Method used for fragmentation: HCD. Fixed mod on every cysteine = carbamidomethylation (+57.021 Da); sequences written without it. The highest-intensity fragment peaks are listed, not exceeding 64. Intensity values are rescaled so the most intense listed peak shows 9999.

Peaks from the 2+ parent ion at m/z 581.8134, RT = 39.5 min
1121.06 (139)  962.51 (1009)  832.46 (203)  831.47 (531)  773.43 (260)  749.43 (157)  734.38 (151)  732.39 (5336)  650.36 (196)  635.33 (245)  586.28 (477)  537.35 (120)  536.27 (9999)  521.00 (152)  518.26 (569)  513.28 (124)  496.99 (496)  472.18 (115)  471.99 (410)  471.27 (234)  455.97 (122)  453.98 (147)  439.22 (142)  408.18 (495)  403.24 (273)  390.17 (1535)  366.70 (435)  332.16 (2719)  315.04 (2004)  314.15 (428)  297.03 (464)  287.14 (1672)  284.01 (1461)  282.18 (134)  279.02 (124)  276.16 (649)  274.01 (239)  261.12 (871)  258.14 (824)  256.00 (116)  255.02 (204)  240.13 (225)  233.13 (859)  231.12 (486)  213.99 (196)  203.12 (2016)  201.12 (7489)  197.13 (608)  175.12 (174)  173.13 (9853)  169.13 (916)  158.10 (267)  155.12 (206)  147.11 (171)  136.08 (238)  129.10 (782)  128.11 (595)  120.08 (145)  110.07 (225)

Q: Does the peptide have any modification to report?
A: None.

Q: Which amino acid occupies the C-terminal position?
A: K (lysine).

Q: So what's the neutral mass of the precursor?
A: (m/z − 1.00728) × 2 = 1161.612 Da.

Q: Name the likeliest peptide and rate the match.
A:
#1 TVMVPVPYEK, 99%

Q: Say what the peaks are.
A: 129.10 (y1-18), 136.08 (Y immonium), 147.11 (y1), 169.13 (internal-VP-28), 173.13 (a2), 197.13 (internal-VP), 201.12 (b2), 203.12 (internal-VM-28), 231.12 (internal-VM), 233.13 (internal-PY-28), 258.14 (y2-18), 261.12 (internal-PY), 276.16 (y2), 314.15 (b3-18), 332.16 (b3), 366.70 (y6^2+), 390.17 (internal-PYE), 439.22 (y3), 518.26 (y4-18), 536.27 (y4), 586.28 (internal-PVPYE), 635.33 (y5), 732.39 (y6), 831.47 (y7), 962.51 (y8)

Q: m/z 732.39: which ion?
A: m/z 732.39 is identified as y6, representing the last 6 residues (PVPYEK), charge 1+.